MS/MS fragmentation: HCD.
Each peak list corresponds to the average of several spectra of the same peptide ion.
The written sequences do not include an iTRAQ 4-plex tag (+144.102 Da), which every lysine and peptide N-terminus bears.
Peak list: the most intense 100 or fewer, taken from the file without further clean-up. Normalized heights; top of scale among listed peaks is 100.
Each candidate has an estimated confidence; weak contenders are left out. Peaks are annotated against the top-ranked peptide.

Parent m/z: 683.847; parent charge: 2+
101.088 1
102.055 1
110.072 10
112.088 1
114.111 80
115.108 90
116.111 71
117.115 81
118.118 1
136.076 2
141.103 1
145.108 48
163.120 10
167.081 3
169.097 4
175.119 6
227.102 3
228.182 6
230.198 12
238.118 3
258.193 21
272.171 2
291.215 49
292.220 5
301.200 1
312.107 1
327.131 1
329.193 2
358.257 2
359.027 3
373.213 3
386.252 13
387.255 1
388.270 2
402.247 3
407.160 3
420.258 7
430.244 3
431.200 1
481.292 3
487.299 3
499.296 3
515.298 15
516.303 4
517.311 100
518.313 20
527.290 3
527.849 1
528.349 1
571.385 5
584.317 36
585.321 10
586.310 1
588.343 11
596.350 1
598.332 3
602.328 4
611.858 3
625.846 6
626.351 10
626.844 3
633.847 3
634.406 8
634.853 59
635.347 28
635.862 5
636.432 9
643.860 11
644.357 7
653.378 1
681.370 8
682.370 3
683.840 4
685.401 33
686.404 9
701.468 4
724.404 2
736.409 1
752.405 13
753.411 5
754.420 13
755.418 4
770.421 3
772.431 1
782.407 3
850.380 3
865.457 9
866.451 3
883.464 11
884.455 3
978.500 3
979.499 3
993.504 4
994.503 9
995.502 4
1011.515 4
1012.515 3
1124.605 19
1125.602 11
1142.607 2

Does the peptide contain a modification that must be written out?
Yes. Modification(s): phosphorylation on S4.

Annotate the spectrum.
Imm-E 102.055
reporter 114.111
reporter 115.108
reporter 116.111
reporter 117.115
reporter isotope 118.118
PA-CO internal 141.103
tag ion 145.108
PA internal 169.097
PE internal 227.102
a1 230.198
b1 258.193
y1 291.215
y1 isotope 292.220
a2 358.257
b2 386.252
b2 isotope 387.255
y2-H2O 402.247
y2 420.258
a3 487.299
y3-H2O 499.296
b3 515.298
b3 isotope 516.303
y3 517.311
y3 isotope 518.313
b4-H3PO4 584.317
b4-H3PO4 isotope 585.321
y4 588.343
prec-H3PO4++ 634.853
prec-H3PO4++ isotope 635.347
b5-H3PO4 681.370
b5-H3PO4 isotope 682.370
prec++ 683.840
b6-H3PO4 752.405
b6-H3PO4 isotope 753.411
y6-H3PO4 754.420
y6-H3PO4 isotope 755.418
b6 850.380
y7-H3PO4 883.464
y7-H3PO4 isotope 884.455
b8-H3PO4 978.500
b8-H3PO4 isotope 979.499
y8-H3PO4 1011.515
y8-H3PO4 isotope 1012.515

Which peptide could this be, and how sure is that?
LQES(ph)PAPEK 0.99

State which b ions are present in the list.
b1, b2, b3 and b6.